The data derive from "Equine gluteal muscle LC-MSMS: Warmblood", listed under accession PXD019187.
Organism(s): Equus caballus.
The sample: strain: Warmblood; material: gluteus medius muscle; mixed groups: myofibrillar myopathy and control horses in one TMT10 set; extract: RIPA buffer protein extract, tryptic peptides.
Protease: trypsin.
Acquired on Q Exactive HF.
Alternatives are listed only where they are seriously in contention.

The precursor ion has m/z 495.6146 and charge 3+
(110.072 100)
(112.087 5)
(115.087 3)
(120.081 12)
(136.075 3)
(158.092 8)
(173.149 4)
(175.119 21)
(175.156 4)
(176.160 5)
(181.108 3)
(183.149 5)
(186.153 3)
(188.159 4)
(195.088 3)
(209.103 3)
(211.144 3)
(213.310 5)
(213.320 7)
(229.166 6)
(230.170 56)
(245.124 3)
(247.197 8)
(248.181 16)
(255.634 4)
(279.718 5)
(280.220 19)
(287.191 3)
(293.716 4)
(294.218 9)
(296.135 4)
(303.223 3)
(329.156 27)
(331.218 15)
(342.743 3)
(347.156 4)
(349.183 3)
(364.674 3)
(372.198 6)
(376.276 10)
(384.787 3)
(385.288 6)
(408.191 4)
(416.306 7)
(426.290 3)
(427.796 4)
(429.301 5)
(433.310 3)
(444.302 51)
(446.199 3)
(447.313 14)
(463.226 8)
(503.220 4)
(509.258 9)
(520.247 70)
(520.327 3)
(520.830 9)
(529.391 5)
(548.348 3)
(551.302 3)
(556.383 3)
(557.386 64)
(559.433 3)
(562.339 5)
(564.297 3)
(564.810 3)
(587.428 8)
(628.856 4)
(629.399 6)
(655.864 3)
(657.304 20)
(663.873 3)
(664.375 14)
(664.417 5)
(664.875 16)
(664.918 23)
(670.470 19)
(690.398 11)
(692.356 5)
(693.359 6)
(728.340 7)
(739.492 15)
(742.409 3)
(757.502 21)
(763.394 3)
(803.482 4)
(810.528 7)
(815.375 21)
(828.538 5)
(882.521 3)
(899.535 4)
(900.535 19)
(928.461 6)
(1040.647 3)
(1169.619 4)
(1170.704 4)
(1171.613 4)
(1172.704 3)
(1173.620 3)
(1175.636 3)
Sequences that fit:
1. (+229.16)-TILISAHGNSSR [very strong, 99%]
Mods: a TMT 6/10/11-plex tag on the N-terminus
Formula: C60[13C]4H110N19[15N]O20
Calculated mass: 1483.8310 Da
Mass error: -6.1 ppm
Intensity explained: 60%
Bond coverage: 10 of 11
Neutral mass: 1483.822 Da
Assignments: immonium H 110.072; immonium R-NH3 112.087; y1-NH3 158.092; y1 175.119; internal AH-CO 181.108; internal HG 195.088; internal AH 209.103; whole tag 230.170; y2-NH3 245.124; internal SAH 296.135; a1 303.223; y6²⁺ 329.156; b1 331.218; y3 349.183; y7²⁺ 364.674; y8²⁺ 408.191; a2 416.306; b2-H2O 426.290; b2 444.302; y4-NH3 446.199; y4 463.226; y5-NH3 503.220; y5 520.247; a3 529.391; b3 557.386; b11²⁺ 655.864; y6 657.304; b4 670.470; y7 728.340; b5-H2O 739.492; b5 757.502; b6-H2O 810.528; y8 815.375; b6 828.538; y9 928.461
Probably co-isolated: (+229.16)-K(+229.16)PIGADAK(+229.16) [z=3] - y1 376.276; y2 447.313; y3 562.339; y5 690.398; y6 803.482; y7 900.535; b6 1040.647